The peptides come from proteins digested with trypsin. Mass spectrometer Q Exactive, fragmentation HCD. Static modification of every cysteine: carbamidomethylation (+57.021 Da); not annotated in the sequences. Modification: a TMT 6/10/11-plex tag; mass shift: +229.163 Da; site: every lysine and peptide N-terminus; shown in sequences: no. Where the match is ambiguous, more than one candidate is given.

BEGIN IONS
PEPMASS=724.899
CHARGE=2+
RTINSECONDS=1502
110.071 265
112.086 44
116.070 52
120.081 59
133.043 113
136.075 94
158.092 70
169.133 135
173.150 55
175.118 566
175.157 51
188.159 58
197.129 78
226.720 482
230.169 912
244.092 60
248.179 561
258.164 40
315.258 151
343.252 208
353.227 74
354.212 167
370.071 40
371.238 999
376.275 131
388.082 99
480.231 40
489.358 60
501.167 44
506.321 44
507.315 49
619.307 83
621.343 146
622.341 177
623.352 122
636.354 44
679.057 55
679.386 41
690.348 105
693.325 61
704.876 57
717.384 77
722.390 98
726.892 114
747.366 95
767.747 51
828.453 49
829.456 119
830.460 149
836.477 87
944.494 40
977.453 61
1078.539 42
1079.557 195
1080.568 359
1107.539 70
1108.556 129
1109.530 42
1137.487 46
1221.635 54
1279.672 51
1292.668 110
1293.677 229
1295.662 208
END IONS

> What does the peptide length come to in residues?
It has 10 residues.

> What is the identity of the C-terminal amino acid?
That is arginine (R).

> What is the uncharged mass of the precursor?
First m/z − 1.00728, then × 2: 1447.783 Da.

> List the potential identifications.
IYDTLQDPVR
How sure: 0.99

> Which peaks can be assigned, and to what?
175.118,y1
371.238,y3
828.453,y7
343.252,b1
506.321,b2
621.343,b3
722.390,b4
158.092,y1-NH3
353.227,y3-H2O
354.212,y3-NH3
315.258,a1
112.086,imm. R-NH3
136.075,imm. Y
230.169,whole tag

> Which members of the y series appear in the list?
y1, y3 and y7.

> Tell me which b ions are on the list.
b1, b2, b3 and b4.

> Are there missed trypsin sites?
No, none.